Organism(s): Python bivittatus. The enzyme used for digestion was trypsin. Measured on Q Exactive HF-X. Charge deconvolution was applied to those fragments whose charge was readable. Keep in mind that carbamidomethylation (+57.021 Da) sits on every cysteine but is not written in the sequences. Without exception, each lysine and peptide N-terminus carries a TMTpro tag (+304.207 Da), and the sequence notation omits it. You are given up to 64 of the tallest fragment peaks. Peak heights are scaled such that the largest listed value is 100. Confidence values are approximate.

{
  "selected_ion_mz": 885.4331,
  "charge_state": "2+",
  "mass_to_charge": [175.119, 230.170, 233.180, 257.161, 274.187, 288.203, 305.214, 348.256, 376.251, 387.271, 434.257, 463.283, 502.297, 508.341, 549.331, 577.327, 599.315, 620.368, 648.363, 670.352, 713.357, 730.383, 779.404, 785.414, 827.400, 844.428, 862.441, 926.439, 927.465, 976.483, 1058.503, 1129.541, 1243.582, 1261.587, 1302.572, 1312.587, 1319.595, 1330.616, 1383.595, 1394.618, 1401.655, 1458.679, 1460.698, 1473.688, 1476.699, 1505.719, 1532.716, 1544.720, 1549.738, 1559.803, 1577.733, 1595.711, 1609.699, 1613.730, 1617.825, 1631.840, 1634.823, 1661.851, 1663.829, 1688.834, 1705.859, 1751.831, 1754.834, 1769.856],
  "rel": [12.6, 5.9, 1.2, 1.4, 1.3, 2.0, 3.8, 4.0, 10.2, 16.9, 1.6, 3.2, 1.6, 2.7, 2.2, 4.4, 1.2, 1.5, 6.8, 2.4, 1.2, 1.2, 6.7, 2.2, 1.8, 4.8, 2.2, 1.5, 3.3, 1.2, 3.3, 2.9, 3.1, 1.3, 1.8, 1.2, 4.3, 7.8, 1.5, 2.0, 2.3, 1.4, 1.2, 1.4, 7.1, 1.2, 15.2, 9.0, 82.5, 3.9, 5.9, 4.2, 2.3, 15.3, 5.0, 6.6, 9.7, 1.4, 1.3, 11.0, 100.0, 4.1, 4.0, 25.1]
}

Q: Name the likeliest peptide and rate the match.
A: ASNAMM[Oxidation]NNNDLVR [95%]

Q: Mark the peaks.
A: 175.119: y1, 274.187: y2, 387.271: y3, 502.297: y4, 730.383: y6, 844.428: y7, 1394.618: y12, 376.251: b1, 463.283: b2, 577.327: b3, 648.363: b4, 779.404: b5, 926.439: b6, 1383.595: b10, 257.161: y2-NH3, 599.315: y5-NH3, 713.357: y6-NH3, 827.400: y7-NH3, 927.465: y8-CH4SO, 1058.503: y9-CH4SO, 1129.541: y10-CH4SO, 1243.582: y11-CH4SO, 1330.616: y12-CH4SO, 862.441: b6-CH4SO, 976.483: b7-CH4SO, 1319.595: b10-CH4SO, 1577.733: b12-H2O, 348.256: a1, 549.331: a3, 620.368: a4, 1769.856: precursor, 305.214: tag ion

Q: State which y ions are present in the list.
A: y1, y2, y3, y4, y6, y7 and y12.

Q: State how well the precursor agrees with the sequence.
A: Compared with the calculated m/z (885.4333), the error amounts to -0.3 ppm.